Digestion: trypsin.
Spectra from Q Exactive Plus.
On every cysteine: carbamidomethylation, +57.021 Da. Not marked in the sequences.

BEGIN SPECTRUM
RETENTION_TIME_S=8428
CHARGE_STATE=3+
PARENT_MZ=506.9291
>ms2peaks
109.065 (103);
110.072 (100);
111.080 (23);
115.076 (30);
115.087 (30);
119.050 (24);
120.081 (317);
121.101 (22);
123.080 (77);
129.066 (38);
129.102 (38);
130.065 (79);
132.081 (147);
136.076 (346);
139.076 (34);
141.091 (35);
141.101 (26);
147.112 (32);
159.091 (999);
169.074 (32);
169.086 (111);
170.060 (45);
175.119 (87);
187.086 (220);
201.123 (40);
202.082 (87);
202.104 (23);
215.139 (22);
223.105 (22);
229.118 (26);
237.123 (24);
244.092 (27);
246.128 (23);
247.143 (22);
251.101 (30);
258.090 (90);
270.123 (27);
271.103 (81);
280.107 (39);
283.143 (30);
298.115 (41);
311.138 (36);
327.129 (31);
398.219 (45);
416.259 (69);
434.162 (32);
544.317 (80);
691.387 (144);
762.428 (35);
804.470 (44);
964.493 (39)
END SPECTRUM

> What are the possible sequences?
- AGDTIPCIFQAVAR	99%

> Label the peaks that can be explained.
120.081: immonium F
691.387: y6+
175.119: y1+
544.317: y5+
416.259: y4+
804.470: y7+
964.493: y8+
129.066: b2+
327.129: b4-H2O+
244.092: b3+